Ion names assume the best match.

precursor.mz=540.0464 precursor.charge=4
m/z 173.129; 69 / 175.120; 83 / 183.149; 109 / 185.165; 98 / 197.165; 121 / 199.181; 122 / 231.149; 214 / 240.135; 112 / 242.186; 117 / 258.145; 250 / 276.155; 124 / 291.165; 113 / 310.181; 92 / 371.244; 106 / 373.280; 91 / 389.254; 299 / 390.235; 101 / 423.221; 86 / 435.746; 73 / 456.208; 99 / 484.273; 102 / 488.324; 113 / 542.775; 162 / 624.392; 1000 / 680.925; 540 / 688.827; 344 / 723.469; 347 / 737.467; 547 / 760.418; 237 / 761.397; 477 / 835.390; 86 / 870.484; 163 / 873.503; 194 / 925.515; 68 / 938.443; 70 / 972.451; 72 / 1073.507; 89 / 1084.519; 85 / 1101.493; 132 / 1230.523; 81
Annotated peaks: 291.165 y3, 390.235 y4, 760.418 y8, 761.397 b6, 873.503 y9
Plausible peptides:
* VYRDLNVSVTHLIAGEVGSK (90%)
Modified residues: none
Chemical formula: C95H157N27O30
Share of listed intensity explained: 15%
Bonds covered: 5 of 19
Source protein: DNA topoisomerase 2-binding protein 1 (Topbp1, Q6ZQF0)
Organism: Mus musculus
Neutral mass: 2156.156 Da
Residues whose order the peaks leave open: V1-N6, V7-H11, I13-E16, G18-K20

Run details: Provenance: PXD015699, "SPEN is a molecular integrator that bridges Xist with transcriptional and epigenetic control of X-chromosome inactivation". The material is from Mus musculus. Protein cleavage by trypsin. MS/MS on Q Exactive HF-X, fragmentation by HCD.